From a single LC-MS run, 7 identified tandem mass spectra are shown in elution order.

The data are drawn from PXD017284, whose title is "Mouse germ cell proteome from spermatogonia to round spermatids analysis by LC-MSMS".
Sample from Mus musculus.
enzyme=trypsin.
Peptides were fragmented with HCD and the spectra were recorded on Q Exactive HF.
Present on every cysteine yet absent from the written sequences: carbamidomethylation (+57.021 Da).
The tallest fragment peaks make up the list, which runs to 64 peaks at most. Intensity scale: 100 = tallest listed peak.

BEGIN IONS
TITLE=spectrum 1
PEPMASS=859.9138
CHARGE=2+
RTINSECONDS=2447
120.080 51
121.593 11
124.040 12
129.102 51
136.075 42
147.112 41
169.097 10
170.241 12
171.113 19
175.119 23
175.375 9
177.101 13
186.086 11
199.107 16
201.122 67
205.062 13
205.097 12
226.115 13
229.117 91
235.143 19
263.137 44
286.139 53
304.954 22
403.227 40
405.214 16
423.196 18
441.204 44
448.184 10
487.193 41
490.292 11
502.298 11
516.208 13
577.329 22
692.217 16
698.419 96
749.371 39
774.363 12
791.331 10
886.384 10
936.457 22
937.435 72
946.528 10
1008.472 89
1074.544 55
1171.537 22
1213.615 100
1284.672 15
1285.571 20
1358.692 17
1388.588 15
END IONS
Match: GM[+15.9949]GTAAPTAMDPVVGQAK selected as M+1
Estimated probability: 0.90
Competing matches: none
Explained peaks: 129.102 (y1-H2O); 147.112 (y1); 201.122 (y2-NH3); 205.062 (b2); 403.227 (y4); 441.204 (b6-CH4SO); 487.193 (b6-H2O); 502.298 (y5); 516.208 (PTAMD internal); 698.419 (y7); 1213.615 (y12); 1284.672 (y13)

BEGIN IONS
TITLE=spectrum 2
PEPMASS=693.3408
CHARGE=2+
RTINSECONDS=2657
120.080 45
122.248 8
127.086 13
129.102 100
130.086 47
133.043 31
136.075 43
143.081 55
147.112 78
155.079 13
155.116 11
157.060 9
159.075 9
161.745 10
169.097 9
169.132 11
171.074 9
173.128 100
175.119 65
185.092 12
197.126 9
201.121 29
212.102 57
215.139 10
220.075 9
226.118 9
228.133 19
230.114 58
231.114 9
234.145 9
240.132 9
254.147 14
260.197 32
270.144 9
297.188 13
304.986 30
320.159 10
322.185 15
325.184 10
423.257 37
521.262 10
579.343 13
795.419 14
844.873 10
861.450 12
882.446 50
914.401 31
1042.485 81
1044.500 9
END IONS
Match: AASICSSEGVYLK selected as M+1
Estimated probability: 0.99
Competing matches: none
Explained peaks: 129.102 (y1-H2O); 130.086 (y1-NH3); 133.043 (immonium C(cam)); 136.075 (immonium Y); 143.081 (b2); 147.112 (y1); 159.075 (AS internal); 173.128 (SI-CO internal); 201.121 (SI internal); 212.102 (b3-H2O); 230.114 (b3); 260.197 (y2); 320.159 (GVY internal); 325.184 (b4-H2O); 423.257 (y3); 579.343 (y5); 795.419 (y7); 882.446 (y8); 1042.485 (y9)

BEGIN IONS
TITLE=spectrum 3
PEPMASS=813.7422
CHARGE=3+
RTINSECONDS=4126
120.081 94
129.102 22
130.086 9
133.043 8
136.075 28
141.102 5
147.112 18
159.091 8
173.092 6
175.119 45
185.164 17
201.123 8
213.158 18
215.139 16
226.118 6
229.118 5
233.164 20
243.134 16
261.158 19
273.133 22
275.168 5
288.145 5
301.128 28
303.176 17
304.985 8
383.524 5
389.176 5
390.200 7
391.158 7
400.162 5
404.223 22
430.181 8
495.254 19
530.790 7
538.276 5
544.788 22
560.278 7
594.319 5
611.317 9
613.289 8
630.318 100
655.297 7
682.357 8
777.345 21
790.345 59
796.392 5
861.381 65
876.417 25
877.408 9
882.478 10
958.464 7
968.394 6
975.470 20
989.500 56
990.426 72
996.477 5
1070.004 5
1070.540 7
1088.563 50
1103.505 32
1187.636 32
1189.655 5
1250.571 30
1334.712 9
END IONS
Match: IVPHPSSAAEVVFLEACPETQR selected as M+2
Estimated probability: 0.90
Competing matches: none
Explained peaks: 120.081 (immonium F); 133.043 (immonium C(cam)); 175.119 (y1); 185.164 (a2); 201.123 (EV-CO internal); 213.158 (b2); 215.139 (LE-CO internal); 229.118 (EV internal); 233.164 (FL-CO internal); 243.134 (LE internal); 261.158 (FL internal); 303.176 (y2); 390.200 (FLE internal); 404.223 (y3); 495.254 (b10 2+); 544.788 (b11 2+); 594.319 (b12 2+); 613.289 (y5-NH3); 630.318 (y5); 790.345 (y6); 861.381 (y7); 989.500 (b10); 990.426 (y8); 1088.563 (b11); 1103.505 (y9); 1187.636 (b12); 1250.571 (y10); 1334.712 (b13)

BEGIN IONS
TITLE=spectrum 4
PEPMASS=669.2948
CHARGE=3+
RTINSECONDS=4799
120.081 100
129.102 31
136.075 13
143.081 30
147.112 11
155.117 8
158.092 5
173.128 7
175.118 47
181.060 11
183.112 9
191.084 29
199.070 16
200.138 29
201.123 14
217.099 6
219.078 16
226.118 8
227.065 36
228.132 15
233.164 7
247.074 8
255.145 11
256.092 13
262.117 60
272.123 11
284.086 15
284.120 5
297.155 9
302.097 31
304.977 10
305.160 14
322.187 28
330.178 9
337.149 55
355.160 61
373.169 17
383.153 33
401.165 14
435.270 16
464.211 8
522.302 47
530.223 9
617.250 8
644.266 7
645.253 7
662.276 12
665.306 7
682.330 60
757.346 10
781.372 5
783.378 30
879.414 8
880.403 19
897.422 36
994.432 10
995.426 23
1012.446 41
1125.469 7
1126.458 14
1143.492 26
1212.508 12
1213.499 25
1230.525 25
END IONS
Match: EDGVFNISMDNTCSLFR selected as M+1
Estimated probability: 0.99
Competing matches: none
Explained peaks: 120.081 (immonium F); 158.092 (y1-NH3); 173.128 (IS-CO internal); 175.118 (y1); 183.112 (IS-H2O internal); 191.084 (SM-CO internal); 200.138 (NI-CO internal); 201.123 (IS internal); 219.078 (SM internal); 227.065 (b2-H2O); 228.132 (NI internal); 247.074 (MD internal); 262.117 (FN internal); 272.123 (DGV internal); 284.086 (b3-H2O); 302.097 (b3); 305.160 (y2-NH3); 322.187 (y2); 373.169 (a4); 383.153 (b4-H2O); 401.165 (b4); 435.270 (y3); 522.302 (y4); 530.223 (b5-H2O); 644.266 (b6-H2O); 645.253 (b6-NH3); 662.276 (b6); 665.306 (y5-NH3); 682.330 (y5); 757.346 (b7-H2O); 783.378 (y6); 879.414 (y7-H2O); 880.403 (y7-NH3); 897.422 (y7); 994.432 (y8-H2O); 995.426 (y8-NH3); 1012.446 (y8); 1125.469 (y9-H2O); 1126.458 (y9-NH3); 1143.492 (y9); 1212.508 (y10-H2O); 1213.499 (y10-NH3); 1230.525 (y10)

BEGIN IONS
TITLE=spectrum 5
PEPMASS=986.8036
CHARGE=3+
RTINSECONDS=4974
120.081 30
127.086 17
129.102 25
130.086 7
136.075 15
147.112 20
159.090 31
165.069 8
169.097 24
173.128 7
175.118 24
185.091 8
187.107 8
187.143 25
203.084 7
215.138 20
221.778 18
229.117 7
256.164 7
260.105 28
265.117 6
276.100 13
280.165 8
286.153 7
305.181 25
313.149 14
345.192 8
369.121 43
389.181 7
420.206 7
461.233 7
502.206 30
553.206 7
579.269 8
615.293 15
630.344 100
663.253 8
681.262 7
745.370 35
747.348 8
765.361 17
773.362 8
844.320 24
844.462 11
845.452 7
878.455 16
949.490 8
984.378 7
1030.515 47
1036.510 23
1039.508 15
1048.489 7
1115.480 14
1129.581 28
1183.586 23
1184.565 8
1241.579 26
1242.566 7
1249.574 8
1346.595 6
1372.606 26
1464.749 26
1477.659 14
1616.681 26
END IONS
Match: KDQAQFLADEEAM[+15.9949]PALFSALSVSSTER selected as M+1
Estimated probability: 0.85
Competing matches: none
Explained peaks: 120.081 (immonium F); 175.118 (y1); 286.153 (y2-H2O); 579.269 (y5); 747.348 (y7-H2O); 765.361 (y7); 878.455 (y8); 949.490 (y9); 1036.510 (y10); 1183.586 (y11); 1249.574 (y23-NH3 2+); 1346.595 (b12); 1464.749 (y14)

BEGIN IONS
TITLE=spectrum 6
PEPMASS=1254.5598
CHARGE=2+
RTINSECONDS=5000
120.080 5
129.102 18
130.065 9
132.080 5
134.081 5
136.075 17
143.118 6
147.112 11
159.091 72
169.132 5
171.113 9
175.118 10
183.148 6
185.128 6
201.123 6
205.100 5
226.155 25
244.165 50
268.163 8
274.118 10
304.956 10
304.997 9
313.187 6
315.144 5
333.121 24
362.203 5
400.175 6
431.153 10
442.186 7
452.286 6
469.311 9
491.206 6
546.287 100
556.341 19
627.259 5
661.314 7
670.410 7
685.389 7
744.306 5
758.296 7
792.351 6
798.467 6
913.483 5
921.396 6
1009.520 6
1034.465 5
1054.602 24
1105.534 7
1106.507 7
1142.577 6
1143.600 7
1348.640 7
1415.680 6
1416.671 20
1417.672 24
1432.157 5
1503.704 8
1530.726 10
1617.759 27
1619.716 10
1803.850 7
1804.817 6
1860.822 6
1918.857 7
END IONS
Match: WSWEDWSDCLTQDLESPKPK selected as M+1
Estimated probability: 0.99
Competing matches: none
Explained peaks: 129.102 (y1-H2O); 147.112 (y1); 159.091 (immonium W); 226.155 (y2-H2O); 244.165 (y2); 274.118 (b2); 313.187 (SPK internal); 431.153 (WED internal); 442.186 (b3-H2O); 452.286 (y4-NH3); 469.311 (y4); 556.341 (y5); 685.389 (y6); 798.467 (y7); 913.483 (y8); 1142.577 (y10); 1530.726 (y13); 1617.759 (y14); 1803.850 (y15); 1918.857 (y16)

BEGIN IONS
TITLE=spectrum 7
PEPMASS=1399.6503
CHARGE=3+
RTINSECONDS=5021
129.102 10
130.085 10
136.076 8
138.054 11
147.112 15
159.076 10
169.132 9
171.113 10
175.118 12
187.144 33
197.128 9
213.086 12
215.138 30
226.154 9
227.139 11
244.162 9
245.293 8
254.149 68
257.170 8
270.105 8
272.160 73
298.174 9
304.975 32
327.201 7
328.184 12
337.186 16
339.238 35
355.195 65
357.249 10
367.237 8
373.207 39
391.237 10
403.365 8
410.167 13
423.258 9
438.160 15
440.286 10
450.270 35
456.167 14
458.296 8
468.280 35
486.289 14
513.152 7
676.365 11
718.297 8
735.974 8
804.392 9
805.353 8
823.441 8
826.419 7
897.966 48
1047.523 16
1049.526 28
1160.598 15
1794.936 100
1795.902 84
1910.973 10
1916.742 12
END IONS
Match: LGTITPDGADVYSYDEDDM[+15.9949]VLDPSLAEHLSHFGIDMLK selected as M+1
Estimated probability: 0.85
Competing matches: none
Explained peaks: 129.102 (y1-H2O); 130.085 (y1-NH3); 136.076 (immonium Y); 147.112 (y1); 159.076 (GT internal); 171.113 (b2); 187.144 (TI-CO internal); 197.128 (TI-H2O internal); 213.086 (PD internal); 215.138 (TI internal); 244.162 (a3); 254.149 (b3-H2O); 270.105 (PDG internal); 272.160 (b3); 298.174 (PSL internal); 328.184 (VLD internal); 367.237 (b4-H2O); 373.207 (GTIT internal); 391.237 (y3); 456.167 (PDGAD internal); 458.296 (a5); 468.280 (b5-H2O); 486.289 (b5); 676.365 (y6); 823.441 (y7); 826.419 (b9); 897.966 (y16 2+); 1047.523 (y9); 1160.598 (y10); 1794.936 (y16)